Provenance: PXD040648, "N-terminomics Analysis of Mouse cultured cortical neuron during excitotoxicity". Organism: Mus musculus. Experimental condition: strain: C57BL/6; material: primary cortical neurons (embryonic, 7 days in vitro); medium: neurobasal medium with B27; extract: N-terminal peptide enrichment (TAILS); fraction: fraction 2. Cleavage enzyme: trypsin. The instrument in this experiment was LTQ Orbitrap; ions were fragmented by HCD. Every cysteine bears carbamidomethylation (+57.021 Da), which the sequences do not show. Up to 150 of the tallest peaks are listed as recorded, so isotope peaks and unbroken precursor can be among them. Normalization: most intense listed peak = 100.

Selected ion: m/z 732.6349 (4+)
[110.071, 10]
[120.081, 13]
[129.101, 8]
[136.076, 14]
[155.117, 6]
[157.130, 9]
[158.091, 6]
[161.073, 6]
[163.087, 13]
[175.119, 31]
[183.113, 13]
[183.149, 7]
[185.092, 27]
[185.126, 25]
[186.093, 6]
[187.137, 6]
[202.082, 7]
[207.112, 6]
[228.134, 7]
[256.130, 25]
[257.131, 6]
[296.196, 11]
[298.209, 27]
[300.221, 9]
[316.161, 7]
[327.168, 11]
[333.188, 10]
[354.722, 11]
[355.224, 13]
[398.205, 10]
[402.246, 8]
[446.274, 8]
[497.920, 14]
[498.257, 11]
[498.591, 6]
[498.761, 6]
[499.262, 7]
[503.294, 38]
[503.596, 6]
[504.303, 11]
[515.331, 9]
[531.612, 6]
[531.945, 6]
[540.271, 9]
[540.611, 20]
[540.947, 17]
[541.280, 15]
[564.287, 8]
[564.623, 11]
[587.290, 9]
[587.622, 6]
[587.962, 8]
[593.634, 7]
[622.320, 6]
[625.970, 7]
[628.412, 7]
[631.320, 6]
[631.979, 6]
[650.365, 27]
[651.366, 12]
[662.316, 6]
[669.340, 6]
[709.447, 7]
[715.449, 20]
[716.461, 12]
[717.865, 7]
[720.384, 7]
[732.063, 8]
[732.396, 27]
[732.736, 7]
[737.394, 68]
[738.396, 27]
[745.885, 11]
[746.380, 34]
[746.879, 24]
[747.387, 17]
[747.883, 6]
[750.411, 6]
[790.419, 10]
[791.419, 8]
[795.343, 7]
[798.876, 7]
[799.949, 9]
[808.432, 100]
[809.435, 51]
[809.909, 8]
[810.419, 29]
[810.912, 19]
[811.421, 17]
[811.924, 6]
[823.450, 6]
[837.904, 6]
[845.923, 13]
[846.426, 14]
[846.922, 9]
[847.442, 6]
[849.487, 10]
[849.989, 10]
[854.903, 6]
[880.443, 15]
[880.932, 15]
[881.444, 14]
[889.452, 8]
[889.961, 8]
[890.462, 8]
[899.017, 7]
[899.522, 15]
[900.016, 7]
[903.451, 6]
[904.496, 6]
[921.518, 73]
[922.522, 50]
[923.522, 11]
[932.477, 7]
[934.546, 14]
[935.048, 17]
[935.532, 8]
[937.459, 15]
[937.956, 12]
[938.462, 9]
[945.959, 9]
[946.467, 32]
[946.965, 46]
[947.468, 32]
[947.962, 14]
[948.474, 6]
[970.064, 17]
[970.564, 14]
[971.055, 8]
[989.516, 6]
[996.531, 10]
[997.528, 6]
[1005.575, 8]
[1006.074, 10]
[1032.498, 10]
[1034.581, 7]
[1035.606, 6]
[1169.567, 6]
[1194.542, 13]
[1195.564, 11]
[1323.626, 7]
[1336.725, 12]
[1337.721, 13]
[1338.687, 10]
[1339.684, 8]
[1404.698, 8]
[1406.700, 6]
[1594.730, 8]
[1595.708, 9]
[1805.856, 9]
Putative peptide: [Dimethyl:2H(4)]-GPLPLSSQHRGDTDQASNILASFGLSAR (about even)
Precursor neutral mass: 2926.510 Da
Assignments: immonium H 110.071, immonium F 120.081, y1-NH3 158.091, y1 175.119, b2 187.137, b3 300.221, y3-NH3 316.161, y3 333.188, y4 446.274, y5 503.294, y6 650.365, y6 iso1 651.366, y7 737.394, y7 iso1 738.396, y8-H2O 790.419, y8-H2O iso1 791.419, y8 808.432, y8 iso1 809.435, y9-NH3 904.496, y9 921.518, y9 iso1 922.522, y9 iso2 923.522, y18-NH3 1805.856